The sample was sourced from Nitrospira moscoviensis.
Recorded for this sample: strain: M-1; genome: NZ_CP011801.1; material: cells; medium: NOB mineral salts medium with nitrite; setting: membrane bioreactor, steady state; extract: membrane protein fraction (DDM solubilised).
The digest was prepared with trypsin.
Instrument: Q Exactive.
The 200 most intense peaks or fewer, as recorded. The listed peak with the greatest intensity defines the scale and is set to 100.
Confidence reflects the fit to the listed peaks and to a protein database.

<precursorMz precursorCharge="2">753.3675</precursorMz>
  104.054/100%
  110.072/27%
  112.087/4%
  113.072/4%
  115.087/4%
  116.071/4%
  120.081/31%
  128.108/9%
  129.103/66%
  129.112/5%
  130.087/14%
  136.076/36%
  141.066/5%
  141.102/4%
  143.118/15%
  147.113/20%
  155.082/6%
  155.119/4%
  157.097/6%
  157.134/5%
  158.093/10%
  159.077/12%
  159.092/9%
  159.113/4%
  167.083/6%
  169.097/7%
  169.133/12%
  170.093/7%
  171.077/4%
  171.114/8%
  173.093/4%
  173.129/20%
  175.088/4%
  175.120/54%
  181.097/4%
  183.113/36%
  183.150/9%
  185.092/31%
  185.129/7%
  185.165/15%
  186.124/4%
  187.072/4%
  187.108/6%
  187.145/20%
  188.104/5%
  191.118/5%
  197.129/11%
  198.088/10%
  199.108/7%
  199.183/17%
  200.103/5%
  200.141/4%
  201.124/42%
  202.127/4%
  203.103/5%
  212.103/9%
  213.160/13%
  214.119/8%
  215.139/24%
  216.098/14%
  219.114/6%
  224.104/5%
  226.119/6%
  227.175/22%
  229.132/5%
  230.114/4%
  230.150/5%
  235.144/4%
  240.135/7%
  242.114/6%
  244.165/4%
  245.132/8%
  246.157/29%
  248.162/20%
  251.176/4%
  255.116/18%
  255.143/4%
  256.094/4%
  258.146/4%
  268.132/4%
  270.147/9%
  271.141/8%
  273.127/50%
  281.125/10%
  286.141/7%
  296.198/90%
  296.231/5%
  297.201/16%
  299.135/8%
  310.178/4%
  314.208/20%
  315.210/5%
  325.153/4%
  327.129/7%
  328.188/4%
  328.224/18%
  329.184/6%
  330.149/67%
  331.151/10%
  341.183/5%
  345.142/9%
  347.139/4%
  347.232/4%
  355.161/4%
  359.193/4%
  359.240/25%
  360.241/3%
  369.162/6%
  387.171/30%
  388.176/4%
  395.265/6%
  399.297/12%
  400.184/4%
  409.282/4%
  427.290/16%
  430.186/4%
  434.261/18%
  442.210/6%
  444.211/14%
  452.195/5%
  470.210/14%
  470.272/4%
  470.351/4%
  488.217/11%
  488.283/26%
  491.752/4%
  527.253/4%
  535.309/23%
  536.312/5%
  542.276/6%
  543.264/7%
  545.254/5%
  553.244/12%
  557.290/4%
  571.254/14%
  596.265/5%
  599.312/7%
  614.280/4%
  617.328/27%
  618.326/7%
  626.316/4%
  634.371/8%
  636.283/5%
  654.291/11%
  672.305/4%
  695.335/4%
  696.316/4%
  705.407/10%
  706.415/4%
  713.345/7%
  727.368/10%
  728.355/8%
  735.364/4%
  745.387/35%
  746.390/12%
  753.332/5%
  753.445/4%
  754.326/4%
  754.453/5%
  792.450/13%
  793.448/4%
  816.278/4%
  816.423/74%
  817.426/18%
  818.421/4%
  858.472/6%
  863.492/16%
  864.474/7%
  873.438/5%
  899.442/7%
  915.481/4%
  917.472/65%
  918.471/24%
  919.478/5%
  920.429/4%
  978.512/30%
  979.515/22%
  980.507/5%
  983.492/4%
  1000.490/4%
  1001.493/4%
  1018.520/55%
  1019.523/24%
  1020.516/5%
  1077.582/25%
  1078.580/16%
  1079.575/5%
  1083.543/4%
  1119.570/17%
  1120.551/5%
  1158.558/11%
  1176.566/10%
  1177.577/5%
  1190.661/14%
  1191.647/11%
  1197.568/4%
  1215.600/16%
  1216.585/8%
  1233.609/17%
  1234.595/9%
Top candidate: [+27.9949]-LMGGTTTAQEEIAR, probability 0.80; another sequence or form, probability 0.20
Observed mass: 1504.720 Da
Marked peaks: [(104.054, "immonium M"), (112.087, "immonium R-NH3"), (141.066, "internal GT-H2O"), (155.082, "internal TA-H2O"), (157.134, "internal IA-CO"), (158.093, "y1-NH3"), (159.077, "internal GT"), (173.093, "internal TA"), (175.120, "y1"), (185.092, "internal TT-H2O"), (185.129, "internal IA"), (198.088, "internal GGT-H2O"), (200.103, "internal AQ"), (203.103, "internal TT"), (216.098, "internal GGT"), (229.132, "y2-NH3"), (245.132, "a2"), (246.157, "y2"), (255.116, "b2-H2O"), (273.127, "b2"), (330.149, "b3"), (331.151, "b3 isotope"), (347.139, "internal MGGT"), (359.240, "y3"), (360.241, "y3 isotope"), (369.162, "b4-H2O"), (387.171, "b4"), (388.176, "b4 isotope"), (470.210, "b5-H2O"), (470.272, "y4-H2O"), (488.217, "b5"), (488.283, "y4"), (571.254, "b6-H2O"), (599.312, "y5-H2O"), (617.328, "y5"), (618.326, "y5 isotope"), (672.305, "b7-H2O"), (727.368, "y6-H2O"), (728.355, "y6-NH3"), (745.387, "y6"), (746.390, "y6 isotope"), (816.423, "y7"), (817.426, "y7 isotope"), (917.472, "y8"), (918.471, "y8 isotope"), (919.478, "y8 2nd isotope"), (1018.520, "y9"), (1019.523, "y9 isotope"), (1119.570, "y10"), (1215.600, "y12-H2O"), (1216.585, "y12-NH3"), (1233.609, "y12")]